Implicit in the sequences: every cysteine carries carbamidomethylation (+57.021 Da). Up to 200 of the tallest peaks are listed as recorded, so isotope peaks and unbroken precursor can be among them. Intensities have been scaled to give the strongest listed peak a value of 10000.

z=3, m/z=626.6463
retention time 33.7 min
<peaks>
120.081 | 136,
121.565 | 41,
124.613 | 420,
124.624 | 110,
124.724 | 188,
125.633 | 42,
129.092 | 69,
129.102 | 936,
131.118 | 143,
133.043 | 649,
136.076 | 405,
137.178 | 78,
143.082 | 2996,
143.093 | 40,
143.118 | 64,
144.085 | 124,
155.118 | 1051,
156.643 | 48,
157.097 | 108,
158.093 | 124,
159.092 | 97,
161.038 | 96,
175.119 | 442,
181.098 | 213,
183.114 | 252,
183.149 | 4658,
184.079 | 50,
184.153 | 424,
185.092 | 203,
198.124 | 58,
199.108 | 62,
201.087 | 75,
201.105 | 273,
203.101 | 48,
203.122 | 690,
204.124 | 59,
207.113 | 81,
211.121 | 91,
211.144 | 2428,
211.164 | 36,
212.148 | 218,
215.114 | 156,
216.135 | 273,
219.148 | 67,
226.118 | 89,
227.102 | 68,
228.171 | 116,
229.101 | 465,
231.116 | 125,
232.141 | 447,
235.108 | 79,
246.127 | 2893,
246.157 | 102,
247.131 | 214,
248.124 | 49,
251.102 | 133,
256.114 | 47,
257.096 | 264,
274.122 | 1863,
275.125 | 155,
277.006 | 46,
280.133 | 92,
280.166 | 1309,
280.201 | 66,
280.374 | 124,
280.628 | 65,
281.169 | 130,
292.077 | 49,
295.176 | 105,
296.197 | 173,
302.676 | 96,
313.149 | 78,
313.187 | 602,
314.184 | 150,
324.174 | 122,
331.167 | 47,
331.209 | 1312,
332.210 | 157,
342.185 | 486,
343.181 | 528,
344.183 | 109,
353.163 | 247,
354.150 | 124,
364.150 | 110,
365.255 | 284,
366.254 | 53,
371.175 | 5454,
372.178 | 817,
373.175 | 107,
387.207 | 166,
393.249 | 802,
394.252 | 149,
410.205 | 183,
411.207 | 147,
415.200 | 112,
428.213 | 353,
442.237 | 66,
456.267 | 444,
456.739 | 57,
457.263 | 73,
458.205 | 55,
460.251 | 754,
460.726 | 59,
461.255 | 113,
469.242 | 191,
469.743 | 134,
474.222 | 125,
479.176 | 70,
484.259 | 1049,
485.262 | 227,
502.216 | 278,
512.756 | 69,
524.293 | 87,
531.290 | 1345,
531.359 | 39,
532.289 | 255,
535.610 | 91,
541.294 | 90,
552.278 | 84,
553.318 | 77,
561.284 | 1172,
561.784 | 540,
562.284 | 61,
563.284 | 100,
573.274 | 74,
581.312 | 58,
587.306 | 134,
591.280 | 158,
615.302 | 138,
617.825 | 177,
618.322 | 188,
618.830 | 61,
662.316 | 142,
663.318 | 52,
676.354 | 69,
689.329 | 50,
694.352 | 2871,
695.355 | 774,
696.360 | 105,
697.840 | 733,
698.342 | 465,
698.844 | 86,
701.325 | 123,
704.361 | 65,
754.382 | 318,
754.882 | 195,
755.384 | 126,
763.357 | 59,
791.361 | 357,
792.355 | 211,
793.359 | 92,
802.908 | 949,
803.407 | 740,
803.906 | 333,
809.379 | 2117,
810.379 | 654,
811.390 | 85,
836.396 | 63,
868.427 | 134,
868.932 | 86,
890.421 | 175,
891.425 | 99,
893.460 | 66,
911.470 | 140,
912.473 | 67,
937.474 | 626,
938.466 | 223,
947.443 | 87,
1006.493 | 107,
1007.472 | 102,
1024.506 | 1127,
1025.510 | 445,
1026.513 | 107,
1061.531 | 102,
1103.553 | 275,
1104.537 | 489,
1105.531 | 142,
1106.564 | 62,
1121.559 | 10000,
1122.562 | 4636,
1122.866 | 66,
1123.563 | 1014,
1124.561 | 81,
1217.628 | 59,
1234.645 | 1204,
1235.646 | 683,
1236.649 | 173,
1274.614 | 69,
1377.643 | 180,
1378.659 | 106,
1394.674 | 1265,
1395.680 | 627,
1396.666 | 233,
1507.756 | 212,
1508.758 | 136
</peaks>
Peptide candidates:
1. (+43.01)-VMPICLPSKDYAEVGR, 85%
PTMs: carbamylation on the N-terminus; Monoisotopic mass: 1876.9175 Da; Error: -0.2 ppm; Explained intensity: 85%; Bond coverage: 15 of 15; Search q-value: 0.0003; Protein match: Haptoglobin (HP, P00738); Position in protein: 262-277; Protein's organism: Homo sapiens
Fragment annotation: 175.119 [y1] | 232.141 [y2] | 331.209 [y3] | 460.251 [y4] | 531.290 [y5] | 694.352 [y6] | 809.379 [y7] | 937.474 [y8] | 469.242 [y8++] | 1024.506 [y9] | 512.756 [y9++] | 1121.559 [y10] | 561.284 [y10++] | 1234.645 [y11] | 617.825 [y11++] | 1394.674 [y12] | 697.840 [y12++] | 1507.756 [y13] | 754.382 [y13++] | 802.908 [y14++] | 535.610 [y14+++] | 868.427 [y15++] | 143.082 [b1] | 274.122 [b2] | 371.175 [b3] | 484.259 [b4] | 158.093 [y1-NH3] | 215.114 [y2-NH3] | 314.184 [y3-NH3] | 442.237 [y4-H2O] | 791.361 [y7-H2O] | 460.726 [y8-NH3++] | 1006.493 [y9-H2O] | 1007.472 [y9-NH3] | 1103.553 [y10-H2O] | 1104.537 [y10-NH3] | 552.278 [y10-H2O++] | 1377.643 [y12-NH3] | 689.329 [y12-NH3++] | 256.114 [b2-H2O] | 353.163 [b3-H2O] | 701.325 [b12-NH3++] | 246.127 [a2] | 343.181 [a3] | 456.267 [a4] | 129.102 [int. VG-CO] | 157.097 [int. VG] | 183.149 [int. PI-CO] | 185.092 [int. PS] | 198.124 [int. SK-H2O] | 201.087 [int. AE] | 201.105 [int. MP-CO] | 207.113 [int. YA-CO] | 211.144 [int. PI] | 216.135 [int. SK] | 229.101 [int. MP] | 235.108 [int. YA] | 295.176 [int. PSK-H2O] | 313.187 [int. PSK] | 342.185 [int. MPI] | 364.150 [int. YAE] | 387.207 [int. ICL] | 428.213 [int. PSKD] | 458.205 [int. CLPS] | 479.176 [int. DYAE] | 502.216 [int. MPIC] | 581.312 [int. PICLP] | 591.280 [int. PSKDY] | 662.316 [int. PSKDYA] | 133.043 [imm C(cam)] | 136.076 [imm Y] | 144.085 [b1 isotope] | 184.153 [int. PI-CO isotope] | 212.148 [int. PI isotope] | 247.131 [a2 isotope] | 275.125 [b2 isotope] | 332.210 [y3 isotope] | 344.183 [a3 isotope] | 372.178 [b3 isotope] | 461.255 [y4 isotope] | 469.743 [y8++ isotope] | 485.262 [b4 isotope] | 532.289 [y5 isotope] | 561.784 [y10++ isotope] | 562.284 [y10++ 2nd isotope] | 618.322 [y11++ isotope] | 618.830 [y11++ 2nd isotope] | 663.318 [int. PSKDYA isotope] | 695.355 [y6 isotope] | 696.360 [y6 2nd isotope] | 698.342 [y12++ isotope] | 698.844 [y12++ 2nd isotope] | 754.882 [y13++ isotope] | 755.384 [y13++ 2nd isotope] | 803.407 [y14++ isotope] | 803.906 [y14++ 2nd isotope] | 810.379 [y7 isotope] | 868.932 [y15++ isotope] | 1025.510 [y9 isotope] | 1026.513 [y9 2nd isotope] | 1105.531 [y10-NH3 isotope] | 1122.562 [y10 isotope] | 1123.563 [y10 2nd isotope] | 1124.561 [y10 3rd isotope] | 1235.646 [y11 isotope] | 1236.649 [y11 2nd isotope] | 1395.680 [y12 isotope] | 1508.758 [y13 isotope]

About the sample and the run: The sample material stems from Homo sapiens. Experimental condition: material: serum; clinical group: HLA-conferred type 1 diabetes risk; time: time of delivery. Digest: trypsin. Fragmentation by HCD; spectra measured on Q Exactive HF.